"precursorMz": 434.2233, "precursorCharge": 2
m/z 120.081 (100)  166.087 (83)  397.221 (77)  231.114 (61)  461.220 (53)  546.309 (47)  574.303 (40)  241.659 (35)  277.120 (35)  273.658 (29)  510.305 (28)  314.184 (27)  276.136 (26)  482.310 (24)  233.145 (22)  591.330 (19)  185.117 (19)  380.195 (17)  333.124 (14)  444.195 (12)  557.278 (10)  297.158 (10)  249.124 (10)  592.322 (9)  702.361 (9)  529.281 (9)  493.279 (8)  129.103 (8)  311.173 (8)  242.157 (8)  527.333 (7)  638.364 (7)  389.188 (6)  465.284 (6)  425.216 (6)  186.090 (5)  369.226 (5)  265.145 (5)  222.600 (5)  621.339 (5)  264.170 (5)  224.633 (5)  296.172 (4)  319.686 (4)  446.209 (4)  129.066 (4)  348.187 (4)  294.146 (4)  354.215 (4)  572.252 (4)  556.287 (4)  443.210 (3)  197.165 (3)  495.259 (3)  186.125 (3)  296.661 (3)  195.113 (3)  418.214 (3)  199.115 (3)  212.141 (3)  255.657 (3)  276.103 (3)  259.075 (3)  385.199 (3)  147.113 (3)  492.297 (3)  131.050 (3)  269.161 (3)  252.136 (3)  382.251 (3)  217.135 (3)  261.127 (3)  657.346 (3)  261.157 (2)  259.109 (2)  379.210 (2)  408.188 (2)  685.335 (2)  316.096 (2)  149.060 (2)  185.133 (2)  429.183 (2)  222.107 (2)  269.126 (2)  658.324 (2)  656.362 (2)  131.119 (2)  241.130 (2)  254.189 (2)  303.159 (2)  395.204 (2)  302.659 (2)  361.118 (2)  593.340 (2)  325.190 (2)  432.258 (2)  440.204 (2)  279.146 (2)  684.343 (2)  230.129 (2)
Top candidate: KGQM[+15.9949]IQF (99%)
Molecular formula: C38H62N10O11S; Calculated monoisotopic mass: 866.4320 Da; Precursor error: +0.0 ppm; Cleavages seen: 5 of 6; Neutral mass: 866.432 Da; Order taken from the database: K1-G2
Fragment ions:
m/z 120.081: Imm-F
m/z 166.087: y1+
m/z 186.090: internal GQ
m/z 186.125: b2+
m/z 222.107: b4-H2O++
m/z 222.600: b4-NH3++
m/z 231.114: b4++
m/z 261.127: internal M[+15.9949]I
m/z 276.103: internal QM[+15.9949]
m/z 276.136: y2-H2O+
m/z 277.120: y2-NH3+
m/z 279.146: b5-NH3++
m/z 294.146: y2+
m/z 296.172: b3-H2O+
m/z 297.158: b3-NH3+
m/z 314.184: b3+
m/z 333.124: internal GQM[+15.9949]
m/z 389.188: internal QM[+15.9949]I
m/z 397.221: b4-CH4SO+
m/z 425.216: prec-H2O++
m/z 443.210: b4-H2O+
m/z 444.195: b4-NH3+
m/z 446.209: internal GQM[+15.9949]I
m/z 461.220: b4+
m/z 510.305: b5-CH4SO+
m/z 546.309: a5+
m/z 557.278: b5-NH3+
m/z 574.303: b5+
m/z 638.364: b6-CH4SO+
m/z 685.335: b6-NH3+
m/z 702.361: b6+

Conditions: The sample analysed here came from Drosophila melanogaster. Conditions of this sample: strain: Schneider 2 (S2) cells; material: cultured cells; medium: Sf-900II serum-free medium. The digestion used trypsin.